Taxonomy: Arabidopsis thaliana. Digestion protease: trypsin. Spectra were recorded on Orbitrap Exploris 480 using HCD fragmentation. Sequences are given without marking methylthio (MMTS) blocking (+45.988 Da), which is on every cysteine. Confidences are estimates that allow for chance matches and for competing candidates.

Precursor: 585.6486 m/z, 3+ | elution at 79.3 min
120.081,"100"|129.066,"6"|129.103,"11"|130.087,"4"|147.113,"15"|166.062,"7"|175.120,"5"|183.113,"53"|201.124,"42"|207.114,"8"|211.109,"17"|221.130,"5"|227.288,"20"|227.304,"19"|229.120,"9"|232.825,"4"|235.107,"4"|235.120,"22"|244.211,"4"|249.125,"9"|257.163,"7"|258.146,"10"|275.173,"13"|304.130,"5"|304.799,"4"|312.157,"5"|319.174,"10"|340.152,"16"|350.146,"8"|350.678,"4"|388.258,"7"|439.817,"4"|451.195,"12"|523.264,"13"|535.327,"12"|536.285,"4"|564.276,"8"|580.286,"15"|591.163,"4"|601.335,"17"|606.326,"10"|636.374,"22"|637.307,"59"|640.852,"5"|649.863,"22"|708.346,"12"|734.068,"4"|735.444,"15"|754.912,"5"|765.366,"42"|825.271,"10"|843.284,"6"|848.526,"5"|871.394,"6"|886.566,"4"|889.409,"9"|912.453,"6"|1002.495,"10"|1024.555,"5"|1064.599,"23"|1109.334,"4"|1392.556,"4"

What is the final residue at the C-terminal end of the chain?
It is lysine (K).

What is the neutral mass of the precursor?
1753.924 Da, which is the difference m/z − 1.00728 multiplied by 3.

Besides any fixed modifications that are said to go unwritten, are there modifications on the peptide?
No, none.

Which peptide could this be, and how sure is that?
1) EVEVPHDTLVTFIQK	secure, 99%

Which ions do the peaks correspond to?
* 147.113 = y1
* 275.173 = y2
* 388.258 = y3
* 535.327 = y4
* 636.374 = y5
* 735.444 = y6
* 848.526 = y7
* 1064.599 = y9
* 601.335 = y10++
* 649.863 = y11++
* 229.120 = b2
* 129.103 = y1-H2O
* 130.087 = y1-NH3
* 257.163 = y2-H2O
* 258.146 = y2-NH3
* 640.852 = y11-H2O++
* 754.912 = y13-H2O++
* 211.109 = b2-H2O
* 340.152 = b3-H2O
* 889.409 = b8-H2O
* 1002.495 = b9-H2O
* 201.124 = a2
* 221.130 = internal TF-CO
* 235.120 = internal PH
* 249.125 = internal TF
* 350.146 = internal PHD
* 451.195 = internal PHDT
* 120.081 = imm(F)